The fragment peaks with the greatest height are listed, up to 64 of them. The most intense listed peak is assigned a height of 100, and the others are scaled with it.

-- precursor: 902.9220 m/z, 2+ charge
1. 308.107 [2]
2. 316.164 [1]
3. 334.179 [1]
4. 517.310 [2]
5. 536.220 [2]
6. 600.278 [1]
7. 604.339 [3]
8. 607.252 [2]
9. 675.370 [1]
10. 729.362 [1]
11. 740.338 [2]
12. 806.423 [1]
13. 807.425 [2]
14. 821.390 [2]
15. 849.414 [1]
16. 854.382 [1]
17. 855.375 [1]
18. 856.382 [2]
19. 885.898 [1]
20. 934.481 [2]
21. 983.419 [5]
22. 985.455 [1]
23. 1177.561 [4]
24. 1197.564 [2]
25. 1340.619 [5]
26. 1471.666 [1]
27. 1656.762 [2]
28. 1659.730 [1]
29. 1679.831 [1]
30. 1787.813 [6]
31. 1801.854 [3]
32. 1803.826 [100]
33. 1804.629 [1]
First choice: FSVMYNEQMASQK(hib)R - 0.40 or something unlisted - 0.60
Fragment ions: 517.310 = y3 | 604.339 = y4 | 675.370 = y5 | 806.423 = y6 | 934.481 = y7 | 1177.561 = y9 | 1340.619 = y10 | 1471.666 = y11 | 334.179 = b3 | 316.164 = b3-H2O

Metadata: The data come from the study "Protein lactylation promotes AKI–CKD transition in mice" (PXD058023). The sample originates from Mus musculus. Sample conditions: material: kidney. Enzymatic digestion was performed using trypsin. Data acquired on timsTOF Pro. Peaks come from MaxQuant's processed lists, in which most multiply charged fragments are given as 1+.